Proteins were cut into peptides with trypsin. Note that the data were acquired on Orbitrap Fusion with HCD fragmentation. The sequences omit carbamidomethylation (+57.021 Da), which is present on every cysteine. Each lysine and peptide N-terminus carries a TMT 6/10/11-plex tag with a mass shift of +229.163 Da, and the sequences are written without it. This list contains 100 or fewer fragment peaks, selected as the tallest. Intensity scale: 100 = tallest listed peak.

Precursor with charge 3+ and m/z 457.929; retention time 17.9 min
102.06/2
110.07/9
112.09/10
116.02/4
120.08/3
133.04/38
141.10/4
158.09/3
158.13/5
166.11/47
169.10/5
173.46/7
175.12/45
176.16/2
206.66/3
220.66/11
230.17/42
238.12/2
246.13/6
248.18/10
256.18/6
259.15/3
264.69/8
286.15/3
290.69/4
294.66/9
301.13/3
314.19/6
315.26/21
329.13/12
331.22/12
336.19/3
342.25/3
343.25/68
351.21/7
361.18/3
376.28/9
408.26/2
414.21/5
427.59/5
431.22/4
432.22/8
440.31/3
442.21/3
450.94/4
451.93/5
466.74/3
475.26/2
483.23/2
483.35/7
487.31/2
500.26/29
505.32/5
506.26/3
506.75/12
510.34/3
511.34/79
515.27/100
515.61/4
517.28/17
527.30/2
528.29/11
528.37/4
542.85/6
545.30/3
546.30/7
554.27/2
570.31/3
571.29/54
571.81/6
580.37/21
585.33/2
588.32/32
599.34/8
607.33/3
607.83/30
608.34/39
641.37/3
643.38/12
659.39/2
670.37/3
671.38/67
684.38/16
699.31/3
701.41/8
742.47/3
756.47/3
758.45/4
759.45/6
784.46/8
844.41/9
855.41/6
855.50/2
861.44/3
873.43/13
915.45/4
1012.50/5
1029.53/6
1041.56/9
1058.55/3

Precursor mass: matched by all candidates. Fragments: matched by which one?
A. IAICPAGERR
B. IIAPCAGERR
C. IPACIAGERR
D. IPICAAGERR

C = IPACIAGERR. Matching the b and y ions to the spectrum gives 14 for A, 14 for B, 22 for C and 16 for D.

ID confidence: very strong
Peak annotations:
515.27	y9++
511.34	b3
343.25	b1
671.38	b4
571.29	y5-NH3
166.11	y2++
175.12	y1
230.17	whole tag
133.04	Imm-C(cam)
588.32	y5
500.26	y4-NH3
315.26	a1
517.28	y4
684.38	y6-NH3
329.13	int PAC
506.75	y9-NH3++
643.38	a4
331.22	y2
112.09	Imm-R-NH3
1041.56	b8
844.41	y7-NH3
294.66	y5++
701.41	y6
599.34	b9++
784.46	b5
483.35	a3
351.21	y6++
314.19	y2-NH3
1029.53	y9
169.10	int PA
451.93	p-H2O+++
1012.50	y9-NH3
414.21	int AGER
141.10	int PA-CO
431.22	y7++
915.45	y8-NH3
506.26	y9-H2O++
570.31	y5-H2O
756.47	a5
440.31	b2
861.44	y7
158.09	y1-NH3
286.15	y5-NH3++
466.74	y8++
259.15	y4++
442.21	int PACI
102.06	Imm-E
855.50	b6